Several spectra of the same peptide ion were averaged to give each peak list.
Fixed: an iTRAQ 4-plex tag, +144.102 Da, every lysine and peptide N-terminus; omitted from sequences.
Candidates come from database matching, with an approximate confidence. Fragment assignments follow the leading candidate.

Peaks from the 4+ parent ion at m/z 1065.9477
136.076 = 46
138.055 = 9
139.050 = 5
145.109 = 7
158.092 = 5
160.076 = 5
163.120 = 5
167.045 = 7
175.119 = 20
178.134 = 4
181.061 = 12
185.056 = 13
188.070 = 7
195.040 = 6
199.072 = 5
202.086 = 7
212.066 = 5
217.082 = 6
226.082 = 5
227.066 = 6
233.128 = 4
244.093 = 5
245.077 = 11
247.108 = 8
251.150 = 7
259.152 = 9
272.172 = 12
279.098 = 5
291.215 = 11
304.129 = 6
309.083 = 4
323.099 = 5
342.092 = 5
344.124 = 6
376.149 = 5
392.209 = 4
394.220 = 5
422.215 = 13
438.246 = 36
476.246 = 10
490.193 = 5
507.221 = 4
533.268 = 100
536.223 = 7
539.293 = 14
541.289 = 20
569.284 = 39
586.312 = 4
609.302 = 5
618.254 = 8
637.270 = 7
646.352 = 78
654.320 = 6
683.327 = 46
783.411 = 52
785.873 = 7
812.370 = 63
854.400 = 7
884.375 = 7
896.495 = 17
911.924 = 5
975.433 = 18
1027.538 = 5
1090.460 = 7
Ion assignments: 175.119 = y1 +R; 476.246 = y4 +SVD; 533.268 = y5 +G; 646.352 = y6 +L; 783.411 = y7 +H; 392.209 = y7++; 896.495 = y8 +L; 1027.538 = y9 +M; 785.873 = y14++; 854.400 = y15++ +H; 259.152 = b1 +N; 422.215 = b2 +Y; 569.284 = b3 +F; 683.327 = b4 +N; 812.370 = b5 +E; 975.433 = b6 +Y; 1090.460 = b7 +D; 158.092 = y1-NH3; 394.220 = a2; 541.289 = a3; 202.086 = int(SN); 217.082 = int(DE-CO); 226.082 = int(NE-H2O); 227.066 = int(DE-H2O); 244.093 = int(NE); 245.077 = int(DE); 251.150 = int(LH); 279.098 = int(YD); 136.076 = Imm-Y; 145.109 = tag ion
Candidate sequences:
#1 NYFNEYDEDDQYENNNNNNHSNNNNMLHLGSVDR - 0.90
Mods: only the fixed ones | Calculated mass: 4259.7618 Da | Backbone bonds with an ion: 16 of 33 | Taxon: Plasmodium falciparum | Residues the ladder does not order: E8-N19, S21-N25, S31-D33

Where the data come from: Species: Plasmodium falciparum. Fragmentation = HCD.